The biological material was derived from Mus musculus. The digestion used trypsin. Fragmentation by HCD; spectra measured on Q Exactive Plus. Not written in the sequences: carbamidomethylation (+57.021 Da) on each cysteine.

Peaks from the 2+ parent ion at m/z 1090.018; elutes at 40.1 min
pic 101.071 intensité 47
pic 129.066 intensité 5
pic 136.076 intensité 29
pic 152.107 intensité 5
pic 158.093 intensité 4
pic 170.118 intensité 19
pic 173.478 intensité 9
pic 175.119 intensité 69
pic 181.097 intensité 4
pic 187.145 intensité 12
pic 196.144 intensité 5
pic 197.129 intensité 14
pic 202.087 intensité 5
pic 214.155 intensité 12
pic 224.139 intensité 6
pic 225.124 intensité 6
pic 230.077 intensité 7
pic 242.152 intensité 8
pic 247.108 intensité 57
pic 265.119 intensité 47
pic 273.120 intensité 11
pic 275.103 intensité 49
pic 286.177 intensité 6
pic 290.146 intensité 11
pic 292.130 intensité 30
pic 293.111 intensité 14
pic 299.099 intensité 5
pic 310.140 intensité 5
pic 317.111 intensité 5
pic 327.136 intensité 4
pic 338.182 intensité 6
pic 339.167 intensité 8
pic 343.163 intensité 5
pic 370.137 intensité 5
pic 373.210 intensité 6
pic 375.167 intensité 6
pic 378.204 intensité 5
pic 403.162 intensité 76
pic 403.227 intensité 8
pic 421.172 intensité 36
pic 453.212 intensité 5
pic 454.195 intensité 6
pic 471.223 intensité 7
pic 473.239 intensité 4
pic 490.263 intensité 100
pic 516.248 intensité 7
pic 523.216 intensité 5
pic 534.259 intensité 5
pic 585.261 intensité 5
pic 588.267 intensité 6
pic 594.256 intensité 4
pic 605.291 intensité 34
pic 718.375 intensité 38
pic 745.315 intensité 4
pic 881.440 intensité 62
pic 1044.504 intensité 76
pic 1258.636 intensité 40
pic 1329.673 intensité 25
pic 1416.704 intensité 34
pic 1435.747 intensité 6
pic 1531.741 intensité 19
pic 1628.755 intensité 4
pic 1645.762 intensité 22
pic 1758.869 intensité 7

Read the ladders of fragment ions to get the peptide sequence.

Precursor neutral mass is 2178.021 Da (m/z 1090.018, charge state 2+).

The y ladder begins at 19.018 (water plus a proton) and is read from the C-terminus:
y1 175.119: +156.101 = R
y2 290.146: +115.027 = D
y3 403.227: +113.081 = L/I
y4 490.263: +87.036 = S
y5 605.291: +115.028 = D
y6 718.375: +113.084 = L/I
y7 881.440: +163.065 = Y
y8 1044.504: +163.064 = Y
y 1258.636: +214.132 = a gap, perhaps L/I + T
y 1329.673: +71.037 = A
y 1416.704: +87.031 = S
y 1531.741: +115.037 = D
y 1758.869: +227.128 = a gap, perhaps A + R, or L/I + N, or Q + V
From the final y ion to the whole peptide (MH+): 420.16 = residues not identified by this step

Take a proton (1.007) as the start and read the b series from the N-terminus:
b2 293.111: +292.104 = a gap, perhaps E + Y
b3 421.172: +128.061 = Q
b4 534.259: +113.087 = L/I

Given the precursor mass, the b ion at 534.259 and the y ion at 1531.741 break bonds that are 114.04 apart: N

These singly charged ions give only part of the sequence: <gap 292.104>QLNDSA<gap 214.132>YYLDSLDR. Leu and Ile weigh the same, so both are written L.

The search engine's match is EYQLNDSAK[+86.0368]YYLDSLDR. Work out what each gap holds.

EY accounts for the 292.104 gap (calc. 292.106).
K[+86.0368] accounts for the 214.132 gap (calc. 214.132).
The whole peptide comes to 2178.012 Da, against 2178.021 measured.

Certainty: fairly high, 90%
Matched peaks:
ion	m/z
y4	490.263
b3-H2O	403.162
y8	1044.504
y1	175.119
y7	881.440
b2-H2O	275.103
a2	265.119
immonium Q	101.071
y9	1258.636
y6	718.375
b3	421.172
y11	1416.704
y5	605.291
internal-YQ	292.130
immonium Y	136.076
y10	1329.673
y13	1645.762
y12	1531.741
b2	293.111
internal-QL-CO	214.155
y2	290.146
y2-NH3	273.120
y3	403.227
internal-QL	242.152
y14	1758.869
b4-H2O	516.248
internal-QLND	471.223
internal-ND	230.077
y5-NH3	588.267
internal-SAK[+86.0368]	373.210
internal-AK[+86.0368]	286.177
internal-NDS-H2O	299.099
internal-LND	343.163
internal-NDS	317.111
b4	534.259
internal-K[+86.0368]Y	378.204
y13-NH3	1628.755
y4-NH3	473.239
y1-NH3	158.093
b6-H2O	745.315
internal-YY	327.136